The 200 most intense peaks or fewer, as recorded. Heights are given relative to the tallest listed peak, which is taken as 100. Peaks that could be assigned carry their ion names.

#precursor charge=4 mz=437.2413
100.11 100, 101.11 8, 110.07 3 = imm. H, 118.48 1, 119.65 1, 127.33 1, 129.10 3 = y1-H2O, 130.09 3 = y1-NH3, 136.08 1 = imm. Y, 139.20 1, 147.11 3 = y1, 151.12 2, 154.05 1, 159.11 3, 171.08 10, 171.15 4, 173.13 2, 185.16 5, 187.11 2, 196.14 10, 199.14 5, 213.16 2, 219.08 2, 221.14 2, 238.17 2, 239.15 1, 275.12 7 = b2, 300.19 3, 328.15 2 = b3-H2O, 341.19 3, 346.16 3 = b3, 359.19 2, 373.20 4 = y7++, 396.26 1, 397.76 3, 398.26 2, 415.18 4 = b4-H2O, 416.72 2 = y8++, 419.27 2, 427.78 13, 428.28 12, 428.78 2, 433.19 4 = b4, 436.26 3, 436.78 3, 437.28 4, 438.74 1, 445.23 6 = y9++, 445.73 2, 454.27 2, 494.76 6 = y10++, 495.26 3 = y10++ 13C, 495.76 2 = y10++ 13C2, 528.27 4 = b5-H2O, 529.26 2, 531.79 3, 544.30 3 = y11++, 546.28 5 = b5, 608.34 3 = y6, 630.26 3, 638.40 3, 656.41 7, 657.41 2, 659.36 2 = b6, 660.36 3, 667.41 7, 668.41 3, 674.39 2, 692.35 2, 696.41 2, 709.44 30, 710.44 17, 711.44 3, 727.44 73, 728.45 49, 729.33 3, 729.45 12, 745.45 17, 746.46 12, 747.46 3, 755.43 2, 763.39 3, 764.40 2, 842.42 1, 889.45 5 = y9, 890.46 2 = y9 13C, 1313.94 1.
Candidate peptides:
  HHASILVVGSHGYGAIK - 99%
Modified residues: none | Chemical formula: C79H124N24O21 | Calculated mass: 1744.9373 Da | Precursor error: -0.7 ppm | Order not shown by the fragments: G12-I16

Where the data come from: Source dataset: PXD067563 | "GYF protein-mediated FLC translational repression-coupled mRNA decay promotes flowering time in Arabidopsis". Sample origin: Arabidopsis thaliana. The protease used was trypsin. Fragment spectra were generated by HCD and measured on Orbitrap Eclipse.